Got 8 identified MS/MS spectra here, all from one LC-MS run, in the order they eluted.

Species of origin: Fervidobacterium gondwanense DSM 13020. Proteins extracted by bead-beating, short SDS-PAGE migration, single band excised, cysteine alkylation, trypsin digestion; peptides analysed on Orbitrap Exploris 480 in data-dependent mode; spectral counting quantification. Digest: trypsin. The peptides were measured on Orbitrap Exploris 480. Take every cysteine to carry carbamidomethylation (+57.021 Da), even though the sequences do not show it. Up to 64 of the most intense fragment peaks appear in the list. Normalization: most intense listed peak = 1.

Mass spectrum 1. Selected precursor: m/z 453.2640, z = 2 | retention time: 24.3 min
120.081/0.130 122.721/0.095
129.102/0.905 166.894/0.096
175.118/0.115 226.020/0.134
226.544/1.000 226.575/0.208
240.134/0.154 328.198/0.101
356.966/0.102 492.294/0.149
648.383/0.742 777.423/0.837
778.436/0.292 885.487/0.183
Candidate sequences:
1. KEGVFLGR (0.99)
Ions assigned: 120.081: immonium F, 175.118: y1, 240.134: b2-H2O, 328.198: y3-NH3, 492.294: y4, 648.383: y6, 777.423: y7

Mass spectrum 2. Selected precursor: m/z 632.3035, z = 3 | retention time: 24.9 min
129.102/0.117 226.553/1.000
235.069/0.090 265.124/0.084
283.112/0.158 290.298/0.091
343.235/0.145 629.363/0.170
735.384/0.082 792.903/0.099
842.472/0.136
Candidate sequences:
1. M[Oxidation]YDNDGNKVNVGQTPVK (0.90)
Ions assigned: 129.102: y1-H2O, 283.112: a2, 343.235: y3, 629.363: y6, 735.384: y14++, 792.903: y15++, 842.472: y8

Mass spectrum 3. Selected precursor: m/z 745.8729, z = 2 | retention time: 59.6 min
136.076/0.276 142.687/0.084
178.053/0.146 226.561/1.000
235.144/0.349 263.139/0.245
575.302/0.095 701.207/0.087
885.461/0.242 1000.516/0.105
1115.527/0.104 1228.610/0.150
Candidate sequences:
1. VYLDDPNVGELEK (0.90)
Ions assigned: 136.076: immonium Y, 235.144: a2, 263.139: b2, 575.302: y5, 885.461: y8, 1115.527: y10, 1228.610: y11

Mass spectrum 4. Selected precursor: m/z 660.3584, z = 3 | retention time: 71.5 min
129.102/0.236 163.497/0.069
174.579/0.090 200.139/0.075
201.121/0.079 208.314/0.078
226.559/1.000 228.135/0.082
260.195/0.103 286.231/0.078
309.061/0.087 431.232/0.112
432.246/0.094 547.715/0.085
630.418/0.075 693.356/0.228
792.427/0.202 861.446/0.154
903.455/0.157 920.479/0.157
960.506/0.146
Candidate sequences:
1. AKYGVQVDVVQVNFGDIK (0.90)
Ions assigned: 129.102: y1-H2O, 200.139: b2, 228.135: internal VQ, 260.195: y2, 431.232: b8++, 432.246: y4, 693.356: y6, 792.427: y7, 861.446: b8, 903.455: y8-NH3, 920.479: y8, 960.506: b9

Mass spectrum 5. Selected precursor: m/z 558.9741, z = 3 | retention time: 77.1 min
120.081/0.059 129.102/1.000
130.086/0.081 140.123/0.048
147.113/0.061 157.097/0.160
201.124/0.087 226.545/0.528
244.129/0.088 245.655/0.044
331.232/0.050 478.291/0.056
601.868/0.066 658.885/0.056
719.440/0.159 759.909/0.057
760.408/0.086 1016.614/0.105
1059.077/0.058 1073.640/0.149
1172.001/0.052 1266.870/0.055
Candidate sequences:
1. GVSDDKGPSIGALFALK (0.99)
Ions assigned: 120.081: immonium F, 129.102: a2, 130.086: y1-NH3, 147.113: y1, 157.097: b2, 201.124: internal SI, 244.129: b3, 331.232: y3, 658.885: y13++, 719.440: y7, 759.909: y15++, 760.408: y15++ 13C, 1016.614: y10, 1073.640: y11

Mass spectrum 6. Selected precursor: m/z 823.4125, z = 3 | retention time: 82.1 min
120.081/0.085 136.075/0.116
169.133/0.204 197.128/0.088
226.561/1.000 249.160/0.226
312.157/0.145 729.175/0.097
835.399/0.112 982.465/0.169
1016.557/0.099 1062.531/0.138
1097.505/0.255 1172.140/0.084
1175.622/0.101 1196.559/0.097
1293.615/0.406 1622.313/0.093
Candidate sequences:
1. YIGSGKLDGNGIPVDFFNDVNAR (0.90)
Ions assigned: 120.081: immonium F, 136.075: immonium Y, 169.133: internal PV-CO, 197.128: internal PV, 249.160: a2, 835.399: y7, 982.465: y8, 1062.531: b11, 1097.505: y9, 1175.622: b12, 1196.559: y10, 1293.615: y11

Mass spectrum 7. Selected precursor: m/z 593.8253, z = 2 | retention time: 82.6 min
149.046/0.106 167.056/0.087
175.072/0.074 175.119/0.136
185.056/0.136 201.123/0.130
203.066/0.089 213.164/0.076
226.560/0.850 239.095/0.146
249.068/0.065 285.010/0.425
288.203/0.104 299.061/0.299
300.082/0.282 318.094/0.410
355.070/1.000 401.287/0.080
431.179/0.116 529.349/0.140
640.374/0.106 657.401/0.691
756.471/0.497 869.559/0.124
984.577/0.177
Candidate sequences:
1. DSDLVQQLLR (0.99)
Ions assigned: 175.072: a2, 175.119: y1, 185.056: b2-H2O, 203.066: b2, 288.203: y2, 300.082: b3-H2O, 318.094: b3, 401.287: y3, 431.179: b4, 529.349: y4, 640.374: y5-NH3, 657.401: y5, 756.471: y6, 869.559: y7, 984.577: y8

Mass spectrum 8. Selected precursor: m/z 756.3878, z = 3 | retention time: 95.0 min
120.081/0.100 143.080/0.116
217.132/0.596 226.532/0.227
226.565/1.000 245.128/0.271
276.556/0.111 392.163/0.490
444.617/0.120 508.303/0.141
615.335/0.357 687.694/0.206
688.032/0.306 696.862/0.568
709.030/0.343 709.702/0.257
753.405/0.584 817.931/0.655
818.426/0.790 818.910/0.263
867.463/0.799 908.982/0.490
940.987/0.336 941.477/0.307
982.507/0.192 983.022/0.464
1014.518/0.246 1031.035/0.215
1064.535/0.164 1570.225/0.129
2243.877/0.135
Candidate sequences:
1. AAPFM[Oxidation]VELYGMFINAAPRPR (0.90)
Ions assigned: 120.081: immonium F, 143.080: b2, 392.163: internal PFM[Oxidation], 508.303: y4-NH3, 615.335: y11++, 696.862: y12++, 709.030: y18+++, 753.405: y13++, 817.931: y14++, 818.426: y14++ 13C, 867.463: y15++, 908.982: y16-CH4SO++, 940.987: y16++, 1014.518: y17++